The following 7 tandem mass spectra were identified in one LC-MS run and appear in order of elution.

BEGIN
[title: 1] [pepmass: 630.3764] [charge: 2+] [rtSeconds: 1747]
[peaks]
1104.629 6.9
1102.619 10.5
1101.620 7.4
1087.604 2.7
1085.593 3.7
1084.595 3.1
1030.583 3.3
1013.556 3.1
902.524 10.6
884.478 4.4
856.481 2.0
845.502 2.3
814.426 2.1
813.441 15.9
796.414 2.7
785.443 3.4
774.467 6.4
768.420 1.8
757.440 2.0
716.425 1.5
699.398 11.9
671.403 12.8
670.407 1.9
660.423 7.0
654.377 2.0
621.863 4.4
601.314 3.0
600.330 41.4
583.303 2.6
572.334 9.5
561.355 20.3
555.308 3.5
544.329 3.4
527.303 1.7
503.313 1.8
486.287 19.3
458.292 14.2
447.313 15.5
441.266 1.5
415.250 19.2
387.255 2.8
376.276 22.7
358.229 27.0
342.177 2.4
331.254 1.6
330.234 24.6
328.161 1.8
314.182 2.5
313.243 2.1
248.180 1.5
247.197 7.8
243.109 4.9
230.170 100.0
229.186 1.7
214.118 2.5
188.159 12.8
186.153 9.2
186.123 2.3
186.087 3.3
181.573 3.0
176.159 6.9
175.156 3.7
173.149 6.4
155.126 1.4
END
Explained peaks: 186.087 -> AN internal, 186.123 -> NV-CO internal, 214.118 -> NV internal, 230.170 -> intact tag, 243.109 -> GAN internal, 328.161 -> NVN internal, 330.234 -> a(1), 342.177 -> GANV internal, 358.229 -> b(1), 376.276 -> y(1), 387.255 -> a(2), 415.250 -> b(2), 447.313 -> y(2), 458.292 -> a(3), 486.287 -> b(3), 544.329 -> y(3)-NH3, 561.355 -> y(3), 572.334 -> a(4), 583.303 -> b(4)-NH3, 600.330 -> b(4), 621.863 -> precursor-NH3++, 660.423 -> y(4), 671.403 -> a(5), 699.398 -> b(5), 757.440 -> y(5)-NH3, 774.467 -> y(5), 785.443 -> a(6), 796.414 -> b(6)-NH3, 813.441 -> b(6), 845.502 -> y(6), 856.481 -> a(7), 884.478 -> b(7), 902.524 -> y(7)
Best hit: (+229.16)-QGANVNAK(+229.16)
Conf.: very high
Formula: C48[13C]8H96N14[15N]2O16
Share of listed intensity explained: 78%

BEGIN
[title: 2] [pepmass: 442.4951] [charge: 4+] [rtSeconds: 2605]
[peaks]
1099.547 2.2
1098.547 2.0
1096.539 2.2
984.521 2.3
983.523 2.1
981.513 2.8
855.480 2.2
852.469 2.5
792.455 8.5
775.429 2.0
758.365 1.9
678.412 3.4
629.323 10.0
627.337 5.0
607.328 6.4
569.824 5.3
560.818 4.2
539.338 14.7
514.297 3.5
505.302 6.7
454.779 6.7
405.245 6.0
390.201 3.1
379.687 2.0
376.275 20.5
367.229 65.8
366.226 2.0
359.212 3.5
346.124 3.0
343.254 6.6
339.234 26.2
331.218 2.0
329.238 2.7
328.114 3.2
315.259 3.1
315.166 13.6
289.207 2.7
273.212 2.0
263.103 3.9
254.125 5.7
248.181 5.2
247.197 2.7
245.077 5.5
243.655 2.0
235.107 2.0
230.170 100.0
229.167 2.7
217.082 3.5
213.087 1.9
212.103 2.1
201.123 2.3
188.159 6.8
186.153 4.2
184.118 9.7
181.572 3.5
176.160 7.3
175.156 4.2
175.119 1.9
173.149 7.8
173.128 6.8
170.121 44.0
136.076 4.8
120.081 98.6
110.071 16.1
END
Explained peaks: 110.071 -> imm. H, 120.081 -> imm. F, 136.076 -> imm. Y, 173.128 -> TV-CO internal, 184.118 -> b(1)++, 201.123 -> TV internal, 217.082 -> DE-CO internal, 230.170 -> intact tag, 235.107 -> FD-CO internal, 245.077 -> DE internal, 263.103 -> FD internal, 315.166 -> b(3)++, 328.114 -> DET-H2O internal, 339.234 -> a(1), 346.124 -> DET internal, 367.229 -> b(1), 376.275 -> y(1), 379.687 -> b(4)++, 405.245 -> y(4)++, 454.779 -> y(5)++, 505.302 -> y(6)++, 514.297 -> b(2), 539.338 -> y(2), 560.818 -> y(7)-H2O++, 569.824 -> y(7)++, 627.337 -> y(8)++, 629.323 -> b(3), 678.412 -> y(3)-NH3, 758.365 -> b(4), 792.455 -> y(4)-NH3
Best hit: (+229.16)-HFDETVNRYK(+229.16)
Conf.: very high
Formula: C74[13C]8H125N19[15N]2O22
Share of listed intensity explained: 75%

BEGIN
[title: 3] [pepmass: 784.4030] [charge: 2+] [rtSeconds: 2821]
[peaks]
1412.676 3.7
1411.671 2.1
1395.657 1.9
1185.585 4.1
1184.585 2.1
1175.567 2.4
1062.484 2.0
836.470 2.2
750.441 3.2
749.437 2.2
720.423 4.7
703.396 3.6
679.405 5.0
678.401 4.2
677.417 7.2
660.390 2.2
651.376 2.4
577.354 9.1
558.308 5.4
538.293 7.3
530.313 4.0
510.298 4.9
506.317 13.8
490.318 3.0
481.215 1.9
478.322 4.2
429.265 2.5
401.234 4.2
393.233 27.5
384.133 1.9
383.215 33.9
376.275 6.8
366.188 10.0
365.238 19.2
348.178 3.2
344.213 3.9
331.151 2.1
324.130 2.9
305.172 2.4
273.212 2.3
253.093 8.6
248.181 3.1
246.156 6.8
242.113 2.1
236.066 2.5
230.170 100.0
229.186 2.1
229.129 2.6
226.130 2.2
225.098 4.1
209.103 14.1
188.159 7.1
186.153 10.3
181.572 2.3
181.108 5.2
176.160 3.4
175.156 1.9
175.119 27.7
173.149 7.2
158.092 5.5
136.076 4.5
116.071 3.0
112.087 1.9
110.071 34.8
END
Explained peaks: 110.071 -> imm. H, 112.087 -> imm. R-NH3, 136.076 -> imm. Y, 158.092 -> y(1)-NH3, 175.119 -> y(1), 181.108 -> HA-CO internal, 209.103 -> HA internal, 229.129 -> y(2)-NH3, 230.170 -> intact tag, 246.156 -> y(2), 365.238 -> a(1), 366.188 -> y(3)-NH3, 383.215 -> y(3), 393.233 -> b(1), 478.322 -> a(2), 506.317 -> b(2), 577.354 -> b(3), 1062.484 -> y(9), 1175.567 -> y(10), 1185.585 -> b(8)
Best hit: (+229.16)-YIARTGM(+15.99)M(+15.99)HAR
Conf.: high
Alternatives: (+229.16)-YIATRGM(+15.99)M(+15.99)HAR (very low)
The order of two neighbouring residues is in doubt.
Formula: C63[13C]4H111N20[15N]O18S2
Share of listed intensity explained: 67%

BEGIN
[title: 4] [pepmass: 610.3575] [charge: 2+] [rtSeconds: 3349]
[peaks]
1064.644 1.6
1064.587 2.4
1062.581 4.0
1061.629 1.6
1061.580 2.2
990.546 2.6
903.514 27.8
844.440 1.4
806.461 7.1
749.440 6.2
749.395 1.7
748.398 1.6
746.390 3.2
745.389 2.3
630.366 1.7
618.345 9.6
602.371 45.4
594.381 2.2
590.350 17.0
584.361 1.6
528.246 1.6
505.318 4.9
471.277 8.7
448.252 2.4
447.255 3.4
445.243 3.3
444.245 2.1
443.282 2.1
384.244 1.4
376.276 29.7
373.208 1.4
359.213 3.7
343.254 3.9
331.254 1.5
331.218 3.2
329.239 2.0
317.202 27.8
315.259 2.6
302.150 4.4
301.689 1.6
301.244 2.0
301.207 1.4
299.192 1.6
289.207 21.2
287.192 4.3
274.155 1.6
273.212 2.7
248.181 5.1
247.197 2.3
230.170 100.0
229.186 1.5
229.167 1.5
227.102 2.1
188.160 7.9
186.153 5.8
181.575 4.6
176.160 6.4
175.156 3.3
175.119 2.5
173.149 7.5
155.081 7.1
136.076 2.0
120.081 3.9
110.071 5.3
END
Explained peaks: 120.081 -> imm. F, 155.081 -> PG internal, 227.102 -> PE internal, 230.170 -> intact tag, 289.207 -> a(1), 302.150 -> PGF internal, 317.202 -> b(1), 376.276 -> y(1), 443.282 -> a(3), 471.277 -> b(3), 505.318 -> y(2), 528.246 -> PGFPE internal, 584.361 -> y(3)-H2O, 590.350 -> a(4), 602.371 -> y(3), 618.345 -> b(4), 749.440 -> y(4), 806.461 -> y(5), 844.440 -> b(6), 903.514 -> y(6)
Best hit: (+229.16)-SPGFPEK(+229.16)
Conf.: very high
Formula: C51[13C]8H92N10[15N]2O15
Share of listed intensity explained: 72%

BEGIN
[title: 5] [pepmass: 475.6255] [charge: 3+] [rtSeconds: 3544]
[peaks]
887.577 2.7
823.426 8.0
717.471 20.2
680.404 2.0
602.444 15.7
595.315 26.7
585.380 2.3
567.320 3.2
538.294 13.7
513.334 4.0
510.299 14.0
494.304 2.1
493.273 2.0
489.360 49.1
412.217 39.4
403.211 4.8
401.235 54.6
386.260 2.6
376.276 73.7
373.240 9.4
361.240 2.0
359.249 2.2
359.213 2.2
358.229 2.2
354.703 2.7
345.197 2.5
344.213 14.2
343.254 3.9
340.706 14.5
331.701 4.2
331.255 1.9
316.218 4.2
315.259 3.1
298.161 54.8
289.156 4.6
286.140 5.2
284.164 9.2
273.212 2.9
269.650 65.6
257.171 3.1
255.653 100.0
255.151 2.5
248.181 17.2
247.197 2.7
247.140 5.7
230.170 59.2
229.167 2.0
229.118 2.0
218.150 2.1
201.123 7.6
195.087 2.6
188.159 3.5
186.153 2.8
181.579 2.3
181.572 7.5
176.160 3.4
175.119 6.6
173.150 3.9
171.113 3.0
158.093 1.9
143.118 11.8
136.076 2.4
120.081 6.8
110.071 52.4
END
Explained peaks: 110.071 -> imm. H, 143.118 -> GI-CO internal, 171.113 -> GI internal, 195.087 -> GH internal, 201.123 -> ID-CO internal, 229.118 -> ID internal, 230.170 -> intact tag, 269.650 -> b(3)++, 286.140 -> GID internal, 289.156 -> b(4)-H2O++, 298.161 -> b(4)++, 316.218 -> a(1), 344.213 -> b(1), 354.703 -> b(5)++, 359.249 -> y(1)-NH3, 373.240 -> a(2), 376.276 -> y(1), 401.235 -> b(2), 403.211 -> b(6)-H2O++, 412.217 -> b(6)++, 489.360 -> y(2), 510.299 -> a(3), 538.294 -> b(3), 567.320 -> a(4), 595.315 -> b(4), 602.444 -> y(3), 717.471 -> y(4), 823.426 -> b(6), 887.577 -> y(6)
Best hit: (+229.16)-NGHGIDILK(+229.16)
Conf.: very high
Formula: C58[13C]8H111N15[15N]2O17
Share of listed intensity explained: 72%

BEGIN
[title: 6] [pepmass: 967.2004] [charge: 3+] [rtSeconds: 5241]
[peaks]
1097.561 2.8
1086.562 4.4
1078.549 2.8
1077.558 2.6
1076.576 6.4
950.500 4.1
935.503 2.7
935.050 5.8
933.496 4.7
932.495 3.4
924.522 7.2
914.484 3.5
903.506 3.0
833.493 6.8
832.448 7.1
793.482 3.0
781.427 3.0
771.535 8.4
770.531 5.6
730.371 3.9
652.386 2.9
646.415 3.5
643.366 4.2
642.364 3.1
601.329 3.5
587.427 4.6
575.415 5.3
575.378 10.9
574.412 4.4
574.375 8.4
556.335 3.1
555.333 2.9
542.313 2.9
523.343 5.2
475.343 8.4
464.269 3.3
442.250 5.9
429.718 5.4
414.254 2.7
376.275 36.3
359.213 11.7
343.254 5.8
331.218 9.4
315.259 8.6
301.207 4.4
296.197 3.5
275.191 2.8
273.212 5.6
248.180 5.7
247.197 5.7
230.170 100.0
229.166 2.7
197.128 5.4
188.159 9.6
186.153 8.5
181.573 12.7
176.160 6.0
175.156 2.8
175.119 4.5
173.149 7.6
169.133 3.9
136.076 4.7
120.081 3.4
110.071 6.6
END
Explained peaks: 120.081 -> imm. F, 230.170 -> intact tag, 376.275 -> y(1), 523.343 -> y(2), 587.427 -> b(1), 652.386 -> y(3), 781.427 -> y(4), 832.448 -> b(8)++, 833.493 -> b(3), 903.506 -> y(11)-H2O++, 1076.576 -> b(5)
Best hit: (+229.16)-K(+229.16)MDQDK(+229.16)DDQITLEEFK(+229.16)
Conf.: very high
Formula: C116[13C]16H215N25[15N]4O40S
Share of listed intensity explained: 39%

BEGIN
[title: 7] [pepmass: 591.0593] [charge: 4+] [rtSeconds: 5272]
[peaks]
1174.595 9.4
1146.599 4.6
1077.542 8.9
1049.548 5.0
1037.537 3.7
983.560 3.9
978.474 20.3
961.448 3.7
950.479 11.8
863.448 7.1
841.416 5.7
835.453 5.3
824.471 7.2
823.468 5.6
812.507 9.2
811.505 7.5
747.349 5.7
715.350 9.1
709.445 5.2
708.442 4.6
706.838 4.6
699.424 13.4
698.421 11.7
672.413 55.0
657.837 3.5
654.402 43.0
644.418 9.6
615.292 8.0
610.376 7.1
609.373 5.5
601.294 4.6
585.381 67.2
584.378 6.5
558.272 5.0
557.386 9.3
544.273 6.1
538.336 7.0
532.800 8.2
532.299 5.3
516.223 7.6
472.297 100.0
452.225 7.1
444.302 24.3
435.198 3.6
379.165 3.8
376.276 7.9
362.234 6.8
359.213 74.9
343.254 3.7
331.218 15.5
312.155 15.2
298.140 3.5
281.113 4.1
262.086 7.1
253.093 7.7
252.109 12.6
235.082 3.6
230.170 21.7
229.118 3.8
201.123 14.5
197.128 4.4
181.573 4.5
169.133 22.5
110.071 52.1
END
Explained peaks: 110.071 -> imm. H, 169.133 -> PV-CO internal, 197.128 -> PV internal, 201.123 -> y(2)-CH4SO, 229.118 -> DI internal, 230.170 -> intact tag, 252.109 -> NH internal, 262.086 -> NM(+15.99) internal, 312.155 -> PVD internal, 331.218 -> a(1), 359.213 -> b(1), 379.165 -> y(3), 444.302 -> a(2), 452.225 -> y(4)-CH4SO, 472.297 -> b(2), 516.223 -> y(4), 557.386 -> a(3), 585.381 -> b(3), 644.418 -> a(4), 654.402 -> b(4)-H2O, 672.413 -> b(4), 715.350 -> y(12)-CH4SO++, 747.349 -> y(12)++, 983.560 -> b(7)
Best hit: (+229.16)-EILSPVDIIDRNNHHNM(+15.99)V
Conf.: high
Formula: C98[13C]4H166N29[15N]O32S
Share of listed intensity explained: 69%
Probably mixed in: (+229.16)-IIENLHDVAYK(+229.16), 3+, precursor 591.68. Ions: 376.276 -> y(1), 610.376 -> y(3), 699.424 -> b(4), 709.445 -> y(4), 812.507 -> b(5), 824.471 -> y(5)

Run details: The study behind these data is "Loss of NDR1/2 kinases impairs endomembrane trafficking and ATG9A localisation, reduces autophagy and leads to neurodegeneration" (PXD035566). The material is from Mus musculus. Recorded for this sample: strain: C57BL/6J background; material: hippocampus; time: postnatal day 20; extract: total proteome (phospho-enrichment flow-through), high-pH reversed-phase fraction; tmt mix: 5 control and 5 Ndr1/2 double knockout hippocampi; fraction: high-pH fraction 4. Protein cleavage by trypsin. Instrument used: Orbitrap Eclipse. Fragmentation used: HCD.